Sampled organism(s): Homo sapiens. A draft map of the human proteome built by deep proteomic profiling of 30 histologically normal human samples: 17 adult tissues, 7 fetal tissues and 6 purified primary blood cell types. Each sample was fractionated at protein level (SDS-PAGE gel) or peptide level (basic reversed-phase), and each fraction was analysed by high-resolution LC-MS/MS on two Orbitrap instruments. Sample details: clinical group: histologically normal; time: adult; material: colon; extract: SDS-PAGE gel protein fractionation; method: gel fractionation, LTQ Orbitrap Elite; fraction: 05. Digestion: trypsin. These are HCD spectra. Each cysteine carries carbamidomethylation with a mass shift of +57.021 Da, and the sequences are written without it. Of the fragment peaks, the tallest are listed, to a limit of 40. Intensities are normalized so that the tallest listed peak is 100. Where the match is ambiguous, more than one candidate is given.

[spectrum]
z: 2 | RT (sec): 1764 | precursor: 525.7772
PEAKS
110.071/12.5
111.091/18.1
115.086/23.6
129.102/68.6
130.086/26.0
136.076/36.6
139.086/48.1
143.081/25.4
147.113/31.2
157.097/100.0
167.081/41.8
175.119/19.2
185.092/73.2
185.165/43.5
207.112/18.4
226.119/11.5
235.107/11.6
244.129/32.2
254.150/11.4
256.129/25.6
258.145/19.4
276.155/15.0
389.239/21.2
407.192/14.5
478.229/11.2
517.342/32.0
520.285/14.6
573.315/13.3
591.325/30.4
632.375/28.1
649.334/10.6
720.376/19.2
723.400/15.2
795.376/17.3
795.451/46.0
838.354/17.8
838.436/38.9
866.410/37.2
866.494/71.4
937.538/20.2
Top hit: [Acetyl]-AAAYDKLEK
Assignment confidence: confident
Other candidates: none close
Chemical formula: C47H75N11O16
Species: Homo sapiens
Neutral mass: 1049.540 Da
Matched peaks: 129.102 is y1-H2O, 130.086 is y1-NH3, 136.076 is imm. Y, 147.113 is y1, 157.097 is a2, 167.081 is b2-H2O, 185.092 is b2, 256.129 is b3, 258.145 is y2-H2O, 276.155 is y2, 389.239 is y3, 407.192 is int YDK, 478.229 is int AYDK